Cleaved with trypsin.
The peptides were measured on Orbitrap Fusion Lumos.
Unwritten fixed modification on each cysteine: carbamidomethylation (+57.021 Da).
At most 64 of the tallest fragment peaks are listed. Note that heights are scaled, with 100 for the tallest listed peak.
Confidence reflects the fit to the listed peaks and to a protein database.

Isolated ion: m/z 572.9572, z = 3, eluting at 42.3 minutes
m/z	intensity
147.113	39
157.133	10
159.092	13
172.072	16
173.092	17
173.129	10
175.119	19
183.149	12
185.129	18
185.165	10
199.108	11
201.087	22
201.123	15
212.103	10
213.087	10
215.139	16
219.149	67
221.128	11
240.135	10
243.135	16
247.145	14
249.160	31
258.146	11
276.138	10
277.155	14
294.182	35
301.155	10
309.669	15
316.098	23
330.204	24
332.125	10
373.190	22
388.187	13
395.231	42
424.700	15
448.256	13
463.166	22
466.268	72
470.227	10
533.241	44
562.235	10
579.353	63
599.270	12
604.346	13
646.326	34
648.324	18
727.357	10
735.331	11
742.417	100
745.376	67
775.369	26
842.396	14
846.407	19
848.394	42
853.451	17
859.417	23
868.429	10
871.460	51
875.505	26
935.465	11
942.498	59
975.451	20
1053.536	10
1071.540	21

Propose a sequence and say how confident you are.
M[Oxidation]KQELEAEYLATFK, very strong

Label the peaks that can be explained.
y1 (147.113); y2 (294.182); y3 (395.231); y4 (466.268); y5 (579.353); y6 (742.417); y7 (871.460); y8 (942.498); y9 (1071.540); b2 (276.138); b4 (533.241); b5 (646.326); b6 (775.369); b6(2+) (388.187); b7 (846.407); b8 (975.451); y2-NH3 (277.155); y4-H2O (448.256); y7-H2O (853.451); y9-H2O (1053.536); int LA-CO (157.133); int AT (173.092); int LA (185.129); int EA (201.087); int EL-CO (215.139); int EL (243.135)

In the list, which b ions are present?
b2, b4, b5, b6, b7 and b8.

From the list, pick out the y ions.
y1, y2, y3, y4, y5, y6, y7, y8 and y9.

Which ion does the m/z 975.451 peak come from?
m/z 975.451 = b8; the first 8 residues (MKQELEAE), charge 1+.

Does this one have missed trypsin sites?
It contains 1, located after K2.